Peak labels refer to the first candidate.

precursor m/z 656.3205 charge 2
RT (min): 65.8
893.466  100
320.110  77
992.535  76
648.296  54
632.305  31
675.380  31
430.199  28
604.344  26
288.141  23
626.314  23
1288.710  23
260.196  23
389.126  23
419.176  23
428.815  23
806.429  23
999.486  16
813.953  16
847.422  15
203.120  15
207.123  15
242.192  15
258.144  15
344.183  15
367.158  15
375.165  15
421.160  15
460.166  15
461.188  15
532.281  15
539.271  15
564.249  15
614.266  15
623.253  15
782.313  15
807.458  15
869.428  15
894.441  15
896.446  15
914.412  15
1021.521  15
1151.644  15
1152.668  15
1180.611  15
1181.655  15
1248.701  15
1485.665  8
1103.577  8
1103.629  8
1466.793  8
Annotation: 604.344 [y_5], 675.380 [y_6], 806.429 [y_7], 893.466 [y_8], 992.535 [y_9], 1180.611 [y_11], 320.110 [b_3], 419.176 [b_4], 288.141 [internal GMV], 421.160 [internal SMAM]
Peptide: MGMVSMAMQVVK [secure]
Mods: none; Theoretical neutral mass: 1310.6219 Da; Precursor mass error: +3.5 ppm; Cleavages seen: 6 of 11; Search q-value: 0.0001; Protein match: Solute carrier family 25 member 10b (LOC118936552, A0A8K9X1I0); Species: Oncorhynchus mykiss; Residues the ladder does not order: G2-M3, M8-K12

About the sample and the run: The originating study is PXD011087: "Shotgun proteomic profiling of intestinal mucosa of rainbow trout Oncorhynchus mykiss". The sample was obtained from Oncorhynchus mykiss. Experimental condition: material: posterior intestinal mucosa; treatment: mock exposure (sterile tryptic soya broth); time: 3 days post exposure; extract: FASP tryptic digest. The protein sample was treated with trypsin for digestion. The experiment used TripleTOF 5600 as its mass spectrometer.